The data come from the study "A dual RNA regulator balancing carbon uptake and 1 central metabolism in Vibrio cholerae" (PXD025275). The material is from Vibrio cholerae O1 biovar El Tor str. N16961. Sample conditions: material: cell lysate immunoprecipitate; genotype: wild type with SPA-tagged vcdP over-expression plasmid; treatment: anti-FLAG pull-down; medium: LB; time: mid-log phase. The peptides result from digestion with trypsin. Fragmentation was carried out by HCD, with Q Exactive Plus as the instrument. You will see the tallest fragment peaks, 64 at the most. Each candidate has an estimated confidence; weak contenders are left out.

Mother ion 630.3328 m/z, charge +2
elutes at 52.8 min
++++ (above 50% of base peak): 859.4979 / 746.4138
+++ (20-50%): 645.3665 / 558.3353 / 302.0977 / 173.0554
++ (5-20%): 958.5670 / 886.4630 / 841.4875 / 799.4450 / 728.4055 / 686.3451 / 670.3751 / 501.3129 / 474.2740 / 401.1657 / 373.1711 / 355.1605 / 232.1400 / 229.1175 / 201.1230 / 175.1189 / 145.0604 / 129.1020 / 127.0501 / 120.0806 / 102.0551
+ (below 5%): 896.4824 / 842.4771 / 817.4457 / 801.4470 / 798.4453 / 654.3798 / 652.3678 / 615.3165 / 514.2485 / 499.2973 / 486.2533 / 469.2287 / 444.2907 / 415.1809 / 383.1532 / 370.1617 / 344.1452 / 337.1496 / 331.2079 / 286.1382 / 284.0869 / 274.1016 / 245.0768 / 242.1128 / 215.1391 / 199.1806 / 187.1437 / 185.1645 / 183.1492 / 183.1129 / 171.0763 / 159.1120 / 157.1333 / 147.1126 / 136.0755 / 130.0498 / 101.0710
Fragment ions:
102.0551: imm. E
145.0604: a2
173.0554: b2
175.1189: y1
187.1437: LT-CO internal
201.1230: EV-CO internal
215.1391: LT internal
229.1175: EV internal
232.1400: y2
245.0768: DE internal
274.1016: a3
284.0869: b3-H2O
302.0977: b3
331.2079: y3
344.1452: DEV internal
373.1711: a4
383.1532: b4-H2O
401.1657: b4
444.2907: y4
486.2533: a5
501.3129: y5
514.2485: b5
558.3353: y6
645.3665: y7
728.4055: y8-H2O
746.4138: y8
841.4875: y9-H2O
842.4771: y9-NH3
859.4979: y9
958.5670: y10
Assignment: GDEVLTSGGLVGR, probability 99%
PTMs: none
Chemical formula: C52H90N16O20
Theoretical neutral mass: 1258.6517 Da
Precursor mass error: -0.5 ppm
Intensity explained: 77%
Bonds covered: 11 of 12
Taxon: Vibrio cholerae